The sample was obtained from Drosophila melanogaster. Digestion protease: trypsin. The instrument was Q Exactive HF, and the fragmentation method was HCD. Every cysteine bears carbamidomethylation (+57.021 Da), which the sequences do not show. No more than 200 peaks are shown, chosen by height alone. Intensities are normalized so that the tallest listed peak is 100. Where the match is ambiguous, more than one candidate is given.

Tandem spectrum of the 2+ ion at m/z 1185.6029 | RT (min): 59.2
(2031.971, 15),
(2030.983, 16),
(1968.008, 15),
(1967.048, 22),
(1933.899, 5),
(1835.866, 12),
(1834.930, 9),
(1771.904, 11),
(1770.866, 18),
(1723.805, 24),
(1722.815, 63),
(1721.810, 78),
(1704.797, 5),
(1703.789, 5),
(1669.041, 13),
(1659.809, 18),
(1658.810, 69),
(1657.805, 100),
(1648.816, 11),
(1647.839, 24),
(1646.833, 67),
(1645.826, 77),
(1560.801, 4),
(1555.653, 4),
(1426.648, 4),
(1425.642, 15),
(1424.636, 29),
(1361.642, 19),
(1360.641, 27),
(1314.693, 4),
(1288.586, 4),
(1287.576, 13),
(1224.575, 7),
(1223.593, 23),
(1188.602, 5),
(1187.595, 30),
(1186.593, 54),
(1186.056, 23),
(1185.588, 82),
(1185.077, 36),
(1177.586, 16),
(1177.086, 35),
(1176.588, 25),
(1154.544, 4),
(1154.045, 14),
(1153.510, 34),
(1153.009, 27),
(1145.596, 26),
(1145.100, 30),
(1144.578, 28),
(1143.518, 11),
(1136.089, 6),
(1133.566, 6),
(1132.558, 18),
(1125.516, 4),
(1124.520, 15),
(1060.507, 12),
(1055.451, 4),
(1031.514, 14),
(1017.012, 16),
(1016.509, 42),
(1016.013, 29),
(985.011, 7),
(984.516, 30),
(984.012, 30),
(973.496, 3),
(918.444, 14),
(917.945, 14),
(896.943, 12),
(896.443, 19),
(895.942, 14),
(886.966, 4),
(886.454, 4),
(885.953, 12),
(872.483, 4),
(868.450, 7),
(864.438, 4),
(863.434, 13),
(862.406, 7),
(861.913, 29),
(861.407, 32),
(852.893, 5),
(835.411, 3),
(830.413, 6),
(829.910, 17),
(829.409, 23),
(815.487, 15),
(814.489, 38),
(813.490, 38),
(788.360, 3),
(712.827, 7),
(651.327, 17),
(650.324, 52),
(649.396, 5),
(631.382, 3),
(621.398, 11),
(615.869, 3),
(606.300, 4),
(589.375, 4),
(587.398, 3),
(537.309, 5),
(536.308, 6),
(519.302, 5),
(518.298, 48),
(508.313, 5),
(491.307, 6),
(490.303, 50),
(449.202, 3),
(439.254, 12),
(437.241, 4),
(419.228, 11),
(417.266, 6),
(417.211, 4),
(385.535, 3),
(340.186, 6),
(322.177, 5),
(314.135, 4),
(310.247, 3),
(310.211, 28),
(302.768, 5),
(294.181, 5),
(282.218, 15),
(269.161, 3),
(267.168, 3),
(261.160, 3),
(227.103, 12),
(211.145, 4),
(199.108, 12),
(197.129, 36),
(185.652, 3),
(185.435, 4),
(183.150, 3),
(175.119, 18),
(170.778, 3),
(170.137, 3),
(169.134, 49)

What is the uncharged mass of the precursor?
It comes to 2369.191 Da, via (m/z − 1.00728) × 2.

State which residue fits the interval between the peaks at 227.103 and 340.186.
Subtraction gives 113.083, which matches the residue mass of leucine or isoleucine (L/I) (113.084).

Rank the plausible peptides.
EPIPVLPTVHYNM(ox)GGVPTNYR
Estimated confidence: 0.99

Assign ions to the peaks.
175.119 y1, 199.108 a2, 227.103 b2, 310.211 internal IPV, 322.177 b3-H2O, 340.186 b3, 419.228 b4-H2O, 437.241 b4, 508.313 a5, 518.298 b5-H2O, 519.302 b5-H2O isotope, 536.308 b5, 537.309 b5 isotope, 621.398 a6, 631.382 b6-H2O, 649.396 b6, 650.324 y5, 651.327 y5 isotope, 712.827 y12++, 829.409 y15-CH4SO++, 829.910 y15-CH4SO++ isotope, 830.413 y15-CH4SO++ 2nd isotope, 852.893 y15-NH3++, 861.407 y15++, 861.913 y15++ isotope, 863.434 y8, 864.438 y8 isotope, 885.953 y16-CH4SO++, 886.454 y16-CH4SO++ isotope, 917.945 y16++, 918.444 y16++ isotope, 984.012 y18-CH4SO++, 984.516 y18-CH4SO++ isotope, 985.011 y18-CH4SO++ 2nd isotope, 1016.013 y18++, 1016.509 y18++ isotope, 1017.012 y18++ 2nd isotope, 1124.520 y10, 1125.516 y10 isotope, 1176.588 p-H2O++, 1177.086 p-H2O++ isotope, 1177.586 p-H2O++ 2nd isotope, 1287.576 y11, 1288.586 y11 isotope, 1360.641 y12-CH4SO, 1361.642 y12-CH4SO isotope, 1424.636 y12, 1425.642 y12 isotope, 1426.648 y12 2nd isotope, 1657.805 y15-CH4SO, 1658.810 y15-CH4SO isotope, 1659.809 y15-CH4SO 2nd isotope, 1703.789 y15-H2O, 1704.797 y15-H2O isotope, 1721.810 y15, 1722.815 y15 isotope, 1723.805 y15 2nd isotope, 2030.983 y18, 2031.971 y18 isotope

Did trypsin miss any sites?
No, none.

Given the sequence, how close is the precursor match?
Expected m/z 1185.5992; deviation +3.1 ppm.

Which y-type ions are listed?
y1, y5, y8, y10, y11, y12, y15, y16 and y18.

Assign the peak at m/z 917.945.
The ion y16++ gives the peak at m/z 917.945; it corresponds to the last 16 residues (LPTVHYNMGGVPTNYR), charge 2+.